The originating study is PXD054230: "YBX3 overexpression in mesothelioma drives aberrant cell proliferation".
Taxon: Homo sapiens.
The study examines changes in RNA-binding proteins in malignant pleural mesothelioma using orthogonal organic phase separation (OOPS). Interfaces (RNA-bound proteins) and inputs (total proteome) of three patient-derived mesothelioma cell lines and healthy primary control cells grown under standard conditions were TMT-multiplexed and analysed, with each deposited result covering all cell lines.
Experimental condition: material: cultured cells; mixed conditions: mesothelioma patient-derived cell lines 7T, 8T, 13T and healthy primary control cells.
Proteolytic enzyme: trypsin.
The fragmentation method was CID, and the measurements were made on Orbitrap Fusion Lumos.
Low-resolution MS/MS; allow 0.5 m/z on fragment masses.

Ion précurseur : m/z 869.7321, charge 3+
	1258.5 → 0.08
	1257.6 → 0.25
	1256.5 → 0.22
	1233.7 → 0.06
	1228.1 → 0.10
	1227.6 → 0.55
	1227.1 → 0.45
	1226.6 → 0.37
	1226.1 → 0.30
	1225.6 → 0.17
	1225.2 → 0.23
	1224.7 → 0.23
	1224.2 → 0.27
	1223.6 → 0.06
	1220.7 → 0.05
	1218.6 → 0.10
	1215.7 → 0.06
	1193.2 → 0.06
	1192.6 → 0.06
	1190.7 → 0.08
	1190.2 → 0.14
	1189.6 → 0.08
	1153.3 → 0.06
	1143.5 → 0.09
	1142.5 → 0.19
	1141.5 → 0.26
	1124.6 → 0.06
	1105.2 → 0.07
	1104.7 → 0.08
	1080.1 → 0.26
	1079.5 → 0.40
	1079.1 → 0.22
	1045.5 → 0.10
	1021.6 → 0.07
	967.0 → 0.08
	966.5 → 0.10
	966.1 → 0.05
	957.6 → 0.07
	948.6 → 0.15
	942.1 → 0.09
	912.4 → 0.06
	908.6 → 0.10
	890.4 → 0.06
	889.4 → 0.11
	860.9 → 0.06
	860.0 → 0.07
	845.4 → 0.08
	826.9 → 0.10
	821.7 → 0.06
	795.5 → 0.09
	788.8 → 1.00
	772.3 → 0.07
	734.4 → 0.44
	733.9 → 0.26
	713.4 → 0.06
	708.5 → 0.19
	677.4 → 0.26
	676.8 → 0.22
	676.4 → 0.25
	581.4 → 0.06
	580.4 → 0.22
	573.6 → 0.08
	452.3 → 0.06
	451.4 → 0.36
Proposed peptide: EFLESQEDYDPC[+57.0215]WSLQEK[+304.2071] 90%
Mods: carbamidomethylation on C12 and a TMTpro tag on K18
Chemical formula: C109[13C]7H168N24[15N]2O40S
Calculated mass: 2606.1807 Da
Matched intensity: 26%
Cleavages seen: 7 of 17
From protein: ADP-ribosylation factor GTPase-activating protein 1 (ARFGAP1, Q8N6T3)
Location: 85-102
Protein's organism: Homo sapiens
Neutral mass: 2606.174 Da
Order taken from the database: E1-Y9, C12-W13, S14-L15
Fragment matches: 451.4 (y1) | 580.4 (y2) | 708.5 (y3) | 908.6 (y5) | 676.4 (y8++) | 733.9 (y9++) | 1141.5 (b9) | 1256.5 (b10) | 677.4 (b11++) | 1079.1 (b17++) | 845.4 (b7-H2O) | 452.3 (y1 iso1) | 581.4 (y2 iso1) | 1142.5 (b9 iso1)